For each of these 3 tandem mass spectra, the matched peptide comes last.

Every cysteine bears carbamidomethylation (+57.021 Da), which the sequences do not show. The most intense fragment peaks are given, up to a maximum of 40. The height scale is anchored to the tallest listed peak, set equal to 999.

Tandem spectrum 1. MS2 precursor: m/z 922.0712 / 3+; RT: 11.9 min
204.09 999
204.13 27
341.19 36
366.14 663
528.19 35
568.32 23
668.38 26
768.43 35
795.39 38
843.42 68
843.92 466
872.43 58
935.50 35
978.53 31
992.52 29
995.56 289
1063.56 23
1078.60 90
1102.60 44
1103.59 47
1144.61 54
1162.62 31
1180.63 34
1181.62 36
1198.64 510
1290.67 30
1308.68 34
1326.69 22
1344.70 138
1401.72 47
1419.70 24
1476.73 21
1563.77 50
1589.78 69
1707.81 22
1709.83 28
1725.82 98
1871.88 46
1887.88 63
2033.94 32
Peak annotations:
204.13 → y2
341.19 → y3
568.32 → y5
768.43 → y7
204.09 → oxonium HexNAc
366.14 → oxonium HexHexNAc
528.19 → oxonium Hex2HexNAc
995.56 → Y0
1198.64 → Y1
1344.70 → Y1+Fuc
1401.72 → Y2
1563.77 → Y3
1725.82 → Y4
1887.88 → Y5
Leading candidate: N[Glycan:HexNAc4Hex5Fuc1]LSLNIHGK
How sure: probable, 90%
Species: Mus musculus
Neutral mass: 2763.192 Da

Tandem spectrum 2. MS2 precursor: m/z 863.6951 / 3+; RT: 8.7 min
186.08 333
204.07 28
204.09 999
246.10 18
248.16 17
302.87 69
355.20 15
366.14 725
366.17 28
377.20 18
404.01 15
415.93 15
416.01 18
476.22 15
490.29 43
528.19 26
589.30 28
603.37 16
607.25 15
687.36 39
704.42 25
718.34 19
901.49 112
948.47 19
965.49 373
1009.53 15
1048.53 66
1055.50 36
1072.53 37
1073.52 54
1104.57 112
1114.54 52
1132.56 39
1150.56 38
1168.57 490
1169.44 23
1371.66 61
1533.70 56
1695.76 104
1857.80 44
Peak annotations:
248.16 → y2
377.20 → y3
490.29 → y4
603.37 → y5
704.42 → y6
476.22 → b4
589.30 → b5
718.34 → b6
186.08 → oxonium HexNAc-H2O
204.09 → oxonium HexNAc
366.14 → oxonium HexHexNAc
528.19 → oxonium Hex2HexNAc
965.49 → Y0
1168.57 → Y1
1371.66 → Y2
1533.70 → Y3
1695.76 → Y4
1857.80 → Y5
Leading candidate: N[Glycan:HexNAc4Hex5]M[Oxidation]TILETK selected as M+1
How sure: probable, 90%
Species: Mus musculus
Neutral mass: 2588.063 Da (M+1 peak)

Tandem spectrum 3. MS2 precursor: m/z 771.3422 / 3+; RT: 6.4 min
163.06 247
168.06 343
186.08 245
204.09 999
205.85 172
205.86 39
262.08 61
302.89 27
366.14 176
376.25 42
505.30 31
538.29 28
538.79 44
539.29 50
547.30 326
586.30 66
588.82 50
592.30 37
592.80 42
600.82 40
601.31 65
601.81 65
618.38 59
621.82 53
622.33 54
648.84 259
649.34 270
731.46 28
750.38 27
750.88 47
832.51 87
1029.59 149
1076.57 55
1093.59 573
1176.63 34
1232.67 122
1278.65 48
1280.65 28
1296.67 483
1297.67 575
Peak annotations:
376.25 → y3
505.30 → y4
618.38 → y5
731.46 → y6
832.51 → y7
262.08 → b2
168.06 → oxonium HexNAc-2H2O
186.08 → oxonium HexNAc-H2O
204.09 → oxonium HexNAc
366.14 → oxonium HexHexNAc
547.30 → Y0 2+
648.84 → Y1 2+
750.38 → Y2 2+
1093.59 → Y0
1296.67 → Y1
649.34 → Y1 2+ 13C
750.88 → Y2 2+ 13C
1297.67 → Y1 13C
Leading candidate: N[Glycan:HexNAc2Hex5]M[Oxidation]TILETKK selected as M+2
How sure: probable, 90%
Species: Mus musculus
Neutral mass: 2311.005 Da (M+2 peak)

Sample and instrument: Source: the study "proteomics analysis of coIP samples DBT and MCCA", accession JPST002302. This one is from Mus musculus. Recorded for this sample: genotype: wild type; treatment: anti-MCCA antibody pull-down. Protein digestion was performed with trypsin. Tandem mass spectra were obtained on Q Exactive by means of HCD fragmentation.